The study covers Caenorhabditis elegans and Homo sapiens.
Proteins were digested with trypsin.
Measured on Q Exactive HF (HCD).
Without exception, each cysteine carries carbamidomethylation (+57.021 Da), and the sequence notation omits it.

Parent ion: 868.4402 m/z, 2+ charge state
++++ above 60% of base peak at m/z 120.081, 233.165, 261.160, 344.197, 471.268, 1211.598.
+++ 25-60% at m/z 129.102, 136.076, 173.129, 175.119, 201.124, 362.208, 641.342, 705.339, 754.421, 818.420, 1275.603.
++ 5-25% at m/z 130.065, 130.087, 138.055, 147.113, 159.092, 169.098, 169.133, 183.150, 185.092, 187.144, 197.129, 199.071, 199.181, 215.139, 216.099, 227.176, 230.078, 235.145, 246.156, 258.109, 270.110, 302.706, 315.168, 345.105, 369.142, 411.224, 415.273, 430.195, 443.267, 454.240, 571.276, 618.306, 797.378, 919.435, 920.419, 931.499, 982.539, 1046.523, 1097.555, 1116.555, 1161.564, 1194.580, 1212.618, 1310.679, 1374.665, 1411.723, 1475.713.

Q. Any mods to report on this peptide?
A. Yes, the following: oxidation on M11.

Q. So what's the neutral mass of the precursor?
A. The value is 1734.866 Da, the product of (m/z − 1.00728) and 2.

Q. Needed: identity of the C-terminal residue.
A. R, that is, arginine.

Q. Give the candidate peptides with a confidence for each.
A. FLTVNDDILSM(ox)PQAR
Probability correct: 99%

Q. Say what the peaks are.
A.
  120.081 imm(F)
  173.129 internal TV-CO
  175.119 y_1
  187.144 internal LT-CO
  197.129 internal LT-H2O
  199.181 internal IL-CO
  201.124 internal TV
  215.139 internal LT
  227.176 internal IL
  230.078 internal ND
  233.165 a_2
  246.156 y_2
  261.160 b_2
  315.168 internal TVN
  344.197 b_3-H2O
  345.105 internal NDD
  362.208 b_3
  430.195 internal TVND
  443.267 b_4-H2O
  454.240 y_4-NH3
  471.268 y_4
  618.306 y_5
  705.339 y_6
  754.421 y_7-CH4SO
  818.420 y_7
  931.499 y_8
  982.539 y_9-CH4SO
  1046.523 y_9
  1097.555 y_10-CH4SO
  1161.564 y_10
  1211.598 y_11-CH4SO
  1275.603 y_11
  1310.679 y_12-CH4SO
  1374.665 y_12
  1411.723 y_13-CH4SO
  1475.713 y_13